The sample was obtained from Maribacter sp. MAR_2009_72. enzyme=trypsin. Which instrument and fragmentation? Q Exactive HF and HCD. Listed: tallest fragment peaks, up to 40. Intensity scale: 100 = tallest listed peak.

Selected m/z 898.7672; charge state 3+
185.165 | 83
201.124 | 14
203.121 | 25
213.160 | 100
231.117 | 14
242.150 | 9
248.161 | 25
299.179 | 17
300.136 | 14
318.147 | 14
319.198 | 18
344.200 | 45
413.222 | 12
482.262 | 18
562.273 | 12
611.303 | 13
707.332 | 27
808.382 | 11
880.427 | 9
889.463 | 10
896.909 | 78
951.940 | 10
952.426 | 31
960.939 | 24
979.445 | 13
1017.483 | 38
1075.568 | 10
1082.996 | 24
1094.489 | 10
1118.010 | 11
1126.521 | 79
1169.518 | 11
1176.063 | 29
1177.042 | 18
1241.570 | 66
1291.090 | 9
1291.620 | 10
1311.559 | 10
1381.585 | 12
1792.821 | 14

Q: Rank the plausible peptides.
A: IVMVSMLQPTGRPDENWEEYATK
Chance of being right: 99%
Not ruled out: none in contention

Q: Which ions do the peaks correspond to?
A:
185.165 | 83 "a2"
201.124 | 14 "?"
203.121 | 25 "int VM-CO"
213.160 | 100 "b2"
231.117 | 14 "int VM"
242.150 | 9 "int LQ"
248.161 | 25 "y2"
299.179 | 17 "?"
300.136 | 14 "int MVS-H2O"
318.147 | 14 "int MVS"
319.198 | 18 "y3"
344.200 | 45 "b3"
413.222 | 12 "?"
482.262 | 18 "y4"
562.273 | 12 "?"
611.303 | 13 "y5"
707.332 | 27 "?"
808.382 | 11 "?"
880.427 | 9 "?"
889.463 | 10 "?"
896.909 | 78 "y15++"
951.940 | 10 "y16-H2O++"
952.426 | 31 "y16-NH3++"
960.939 | 24 "y16++"
979.445 | 13 "?"
1017.483 | 38 "y17++"
1075.568 | 10 "?"
1082.996 | 24 "y18++"
1094.489 | 10 "?"
1118.010 | 11 "y19-NH3++"
1126.521 | 79 "y19++"
1169.518 | 11 "y9"
1176.063 | 29 "y20++"
1177.042 | 18 "?"
1241.570 | 66 "y21++"
1291.090 | 9 "y22++"
1291.620 | 10 "?"
1311.559 | 10 "?"
1381.585 | 12 "y11"
1792.821 | 14 "y15"

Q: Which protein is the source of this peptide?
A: Carboxypeptidase Q (SAMN05192545_3094, A0ABY0UVB2, Maribacter dokdonensis), residues 149 to 171; it is shared, with other genes numbering 1.

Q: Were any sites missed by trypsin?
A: The peptide contains none.

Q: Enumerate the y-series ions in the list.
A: y2, y3, y4, y5, y9, y11, y15, y16, y17, y18, y19, y20, y21 and y22.

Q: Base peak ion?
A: m/z 213.160 is b2: the first 2 residues (IV), charge 1+.